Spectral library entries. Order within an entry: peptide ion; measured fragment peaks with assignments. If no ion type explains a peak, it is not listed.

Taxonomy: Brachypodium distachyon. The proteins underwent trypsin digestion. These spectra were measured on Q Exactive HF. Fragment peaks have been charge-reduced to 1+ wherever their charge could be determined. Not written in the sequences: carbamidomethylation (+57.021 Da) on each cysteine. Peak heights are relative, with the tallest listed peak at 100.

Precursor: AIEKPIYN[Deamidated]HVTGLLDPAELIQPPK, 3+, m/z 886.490
1) (110.072 22) <Imm-H>
2) (129.102 35) <y1-H2O>
3) (147.113 4) <y1>
4) (157.134 34) <a2>
5) (169.097 4) <PA internal>
6) (185.128 24) <b2>
7) (226.154 3) <y2-H2O>
8) (240.134 36) <EK-H2O internal>
9) (244.165 15) <y2>
10) (258.144 10) <EK internal>
11) (298.139 7) <PAE internal>
12) (314.170 11) <b3>
13) (323.207 3) <y3-H2O>
14) (341.218 100) <y3>
15) (411.224 8) <PAEL internal>
16) (413.167 3) <DPAE internal>
17) (451.266 4) <y4-H2O>
18) (452.252 10) <y4-NH3>
19) (469.275 8) <y4>
20) (524.310 4) <PAELI internal>
21) (582.360 4) <y5>
22) (583.815 7) <b10^2>
23) (626.289 5) <PIYN[Deamidated]H internal>
24) (634.343 6) <b11^2>
25) (652.369 10) <PAELIQ internal>
26) (695.443 4) <y6>
27) (725.361 7) <PIYN[Deamidated]HV internal>
28) (824.492 3) <y7>
29) (930.491 22) <b8>
30) (992.577 66) <y9>
31) (1039.558 11) <a9>
32) (1067.554 52) <b9>
33) (1107.605 29) <y10>
34) (1166.617 5) <b10>
35) (1220.689 14) <y11>
36) (1249.655 4) <b11-H2O>
37) (1306.677 8) <b12-H2O>
38) (1324.692 22) <b12>
39) (1390.801 6) <y13>
40) (1409.782 11) <a13>
41) (1437.772 16) <b13>
42) (1491.846 24) <y14>
43) (1550.848 6) <b14>
44) (1590.906 3) <y15>
45) (1665.887 20) <b15>
46) (1963.003 11) <b18>
Confidence in the match: fairly confident, 95%

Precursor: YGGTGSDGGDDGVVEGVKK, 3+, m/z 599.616
1) (129.102 31) <y1-H2O>
2) (130.087 4) <y1-NH3>
3) (131.082 5) <GT-CO internal>
4) (136.076 100) <Imm-Y>
5) (147.113 8) <y1>
6) (159.076 6) <GT internal>
7) (173.056 2) <DG internal>
8) (193.097 10) <a2>
9) (198.087 3) <GGT-H2O internal>
10) (216.098 3) <GGT internal>
11) (221.092 22) <b2>
12) (229.118 2) <VE internal>
13) (257.197 2) <y2-H2O>
14) (275.208 14) <y2>
15) (278.114 9) <b3>
16) (286.140 3) <VEG internal>
17) (345.103 3) <DGGD internal>
18) (361.148 4) <b4-H2O>
19) (379.161 2) <b4>
20) (385.208 3) <GVVE internal>
21) (431.297 19) <y4>
22) (542.329 5) <y5-H2O>
23) (560.341 21) <y5>
24) (637.814 6) <y13^2>
25) (659.408 40) <y6>
26) (758.475 4) <y7>
27) (760.370 6) <y16^2>
28) (815.497 19) <y8>
29) (930.524 13) <y9>
30) (1021.341 6) <b12-H2O>
31) (1039.363 4) <b12>
32) (1045.556 5) <y10>
33) (1159.593 25) <y12>
34) (1274.625 7) <y13>
35) (1361.655 11) <y14>
36) (1400.660 5) <y15-H2O>
37) (1418.675 23) <y15>
38) (1501.706 3) <y16-H2O>
39) (1558.735 6) <y17-H2O>
40) (1576.742 14) <y17>
41) (1615.753 13) <y18-H2O>
42) (1633.759 28) <y18>
Confidence in the match: confident, 99%